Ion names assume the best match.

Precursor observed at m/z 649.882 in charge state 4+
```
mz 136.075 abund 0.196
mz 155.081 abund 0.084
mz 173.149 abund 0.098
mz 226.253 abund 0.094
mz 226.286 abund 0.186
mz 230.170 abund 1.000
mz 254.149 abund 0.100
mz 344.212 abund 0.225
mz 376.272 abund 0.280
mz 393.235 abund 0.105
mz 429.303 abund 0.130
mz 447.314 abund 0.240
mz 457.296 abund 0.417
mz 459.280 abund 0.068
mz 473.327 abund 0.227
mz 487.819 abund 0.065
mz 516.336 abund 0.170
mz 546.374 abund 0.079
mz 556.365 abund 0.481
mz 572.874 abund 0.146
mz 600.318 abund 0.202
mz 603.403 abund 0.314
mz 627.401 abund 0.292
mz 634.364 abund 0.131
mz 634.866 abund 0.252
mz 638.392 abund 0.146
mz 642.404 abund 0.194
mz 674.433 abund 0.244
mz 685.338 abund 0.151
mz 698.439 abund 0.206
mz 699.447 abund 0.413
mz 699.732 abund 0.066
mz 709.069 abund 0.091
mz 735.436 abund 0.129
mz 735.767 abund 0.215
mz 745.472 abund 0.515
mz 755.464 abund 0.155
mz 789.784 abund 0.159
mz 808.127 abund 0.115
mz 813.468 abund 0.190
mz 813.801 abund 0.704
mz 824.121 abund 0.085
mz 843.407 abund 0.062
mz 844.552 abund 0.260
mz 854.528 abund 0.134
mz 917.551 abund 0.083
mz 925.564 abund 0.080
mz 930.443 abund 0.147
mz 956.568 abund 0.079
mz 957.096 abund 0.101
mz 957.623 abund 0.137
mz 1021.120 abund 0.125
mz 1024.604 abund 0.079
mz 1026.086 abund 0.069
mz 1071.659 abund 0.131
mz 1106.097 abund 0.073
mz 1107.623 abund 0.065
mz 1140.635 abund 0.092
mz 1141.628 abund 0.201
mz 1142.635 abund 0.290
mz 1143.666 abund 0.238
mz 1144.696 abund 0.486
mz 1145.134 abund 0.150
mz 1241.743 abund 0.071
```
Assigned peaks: 376.27 y(1)+; 473.33 y(2)+; 487.82 y(5)++; 516.34 y(6)++; 572.87 y(7)++; 699.45 y(10)++; 556.37 y(12)+++; 1021.12 y(16)++; 735.44 y(17)+++; 393.24 b(1)+; 685.34 b(3)+; 843.41 b(5)+; 930.44 b(6)+; 600.32 b(8)++; 957.62 y(5)-NH3+; 642.40 y(9)-NH3++; 254.15 internal PGV; 136.08 imm. Y; 230.17 whole tag; 735.77 y(17)+++ 13C
Proposed sequence: [TMT6plex]-YYETGSIRPGVIGGSK[TMT6plex]PK[TMT6plex]
Probability correct: 0.99
Could also be: none
Modified residues: a TMT 6/10/11-plex tag on the N-terminus, a TMT 6/10/11-plex tag on K16 and a TMT 6/10/11-plex tag on K18 | Chemical formula: C110[13C]12H197N26[15N]3O32 | Calculated monoisotopic mass: 2595.4993 Da | Explained intensity: 36% | Cleavages seen: 11 of 17 | Source protein: Paired box protein Pax-8 (PAX8, Q06710) | Protein positions: 65-82 | Species: Homo sapiens

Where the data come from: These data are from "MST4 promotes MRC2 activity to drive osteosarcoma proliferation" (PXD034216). Taxonomy: Homo sapiens. Experimental condition: strain: SaOS-2; material: osteosarcoma cells; tmt mix: MST4 overexpression and empty vector control, three replicates each. Digest: trypsin. Mass spectrometer Orbitrap Fusion, fragmentation HCD.